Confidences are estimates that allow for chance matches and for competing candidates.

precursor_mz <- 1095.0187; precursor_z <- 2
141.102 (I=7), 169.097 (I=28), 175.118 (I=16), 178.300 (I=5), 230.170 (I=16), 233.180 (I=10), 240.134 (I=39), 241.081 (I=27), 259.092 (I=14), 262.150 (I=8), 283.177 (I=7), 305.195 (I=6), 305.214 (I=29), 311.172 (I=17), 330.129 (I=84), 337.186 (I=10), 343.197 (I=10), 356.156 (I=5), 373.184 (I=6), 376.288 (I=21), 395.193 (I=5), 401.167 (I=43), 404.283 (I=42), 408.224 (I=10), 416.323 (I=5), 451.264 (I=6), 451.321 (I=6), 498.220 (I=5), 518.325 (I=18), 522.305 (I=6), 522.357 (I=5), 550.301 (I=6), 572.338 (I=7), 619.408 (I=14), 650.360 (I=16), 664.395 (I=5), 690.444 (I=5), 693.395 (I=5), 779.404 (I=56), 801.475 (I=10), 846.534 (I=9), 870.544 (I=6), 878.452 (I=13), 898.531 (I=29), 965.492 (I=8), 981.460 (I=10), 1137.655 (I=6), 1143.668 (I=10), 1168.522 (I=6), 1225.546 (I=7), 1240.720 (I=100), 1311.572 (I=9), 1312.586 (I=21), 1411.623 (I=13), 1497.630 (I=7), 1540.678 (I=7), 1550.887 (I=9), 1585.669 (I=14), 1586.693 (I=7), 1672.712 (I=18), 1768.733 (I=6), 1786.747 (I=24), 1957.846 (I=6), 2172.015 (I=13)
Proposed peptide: [TMTpro]-VNSSGESGGESDEFLQSR
Match confidence: firm, 99%
Could also be: n/a
PTMs: a TMTpro tag on the N-terminus
Elemental formula: C83[13C]7H142N24[15N]2O37
Calculated monoisotopic mass: 2188.0205 Da
Error: +1.1 ppm
Explained intensity: 26%
Bonds covered: 10 of 17
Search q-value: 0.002
Organism: Mus musculus
Measured neutral mass: 2188.023 Da
Residues the ladder does not order: G5-E6, G8-E10, S11-D12, F14-Q16
Peak identities: [(175.118, "y1"), (262.150, "y2"), (305.214, "whole tag"), (373.184, "y3-NH3"), (376.288, "a1"), (404.283, "b1"), (518.325, "b2"), (650.360, "y5"), (779.404, "y6"), (878.452, "b6"), (965.492, "b7"), (981.460, "y8"), (1311.572, "y12"), (1497.630, "y14"), (1768.733, "y17-NH3")]

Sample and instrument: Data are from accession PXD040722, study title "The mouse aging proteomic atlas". Organism of origin: Mus musculus. Recorded for this sample: strain: C57BL/6J; genotype: wild type; mixed in run: ages 6, 15, 24 and 30 months. The digest was prepared with trypsin. MS used: Orbitrap Fusion Lumos.